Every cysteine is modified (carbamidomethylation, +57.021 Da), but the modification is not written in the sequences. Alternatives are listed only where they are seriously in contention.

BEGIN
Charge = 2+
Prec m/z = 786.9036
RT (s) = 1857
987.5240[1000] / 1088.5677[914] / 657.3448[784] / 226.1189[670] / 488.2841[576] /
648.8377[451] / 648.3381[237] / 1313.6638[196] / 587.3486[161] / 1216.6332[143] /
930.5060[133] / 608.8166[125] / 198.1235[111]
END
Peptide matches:
- ATSPQTGSQQVGGNLK	0.90
PTMs: none; Monoisotopic mass: 1571.7903 Da; Error: +1.5 ppm; Matched intensity: 100%; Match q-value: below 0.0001; Measured neutral mass: 1571.793 Da; Stretches of unproven order: A1-S3, S8-Q10, G12-K16
Identified fragments: 488.28 [y5] | 587.35 [y6] | 930.51 [y9] | 987.52 [y10] | 1088.57 [y11] | 1216.63 [y12] | 608.82 [y12++] | 1313.66 [y13] | 657.34 [y13++] | 648.34 [y13-H2O++] | 648.84 [y13-NH3++] | 198.12 [PQ-CO internal] | 226.12 [PQ internal]

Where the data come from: The sample was sourced from Solanum lycopersicum. The sample: strain: Micro-Tom; material: stamens from 10 mm floral buds. Digestion enzyme: trypsin. Analysis was carried out on Q Exactive.